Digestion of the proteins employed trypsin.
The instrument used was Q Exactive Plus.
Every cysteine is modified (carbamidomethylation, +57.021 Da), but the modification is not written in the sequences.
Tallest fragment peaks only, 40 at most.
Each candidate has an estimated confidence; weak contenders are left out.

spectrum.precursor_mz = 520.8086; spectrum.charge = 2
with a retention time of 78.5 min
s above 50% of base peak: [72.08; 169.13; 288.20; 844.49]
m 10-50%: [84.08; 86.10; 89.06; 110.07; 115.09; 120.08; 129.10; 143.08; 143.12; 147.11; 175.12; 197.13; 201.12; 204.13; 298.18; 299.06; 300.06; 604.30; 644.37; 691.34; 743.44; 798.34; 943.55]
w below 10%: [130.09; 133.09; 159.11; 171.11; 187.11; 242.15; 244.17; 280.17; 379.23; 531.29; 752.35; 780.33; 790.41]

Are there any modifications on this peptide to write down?
The answer is no.

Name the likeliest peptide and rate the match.
  PVTVIQDIR 99%

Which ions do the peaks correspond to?
  72.08 immonium V
  86.10 immonium L/I
  169.13 a2
  175.12 y1
  197.13 b2
  201.12 internal-VT
  242.15 internal-IQ
  280.17 b3-H2O
  288.20 y2
  298.18 b3
  379.23 b4-H2O
  531.29 y4
  644.37 y5
  743.44 y6
  844.49 y7
  943.55 y8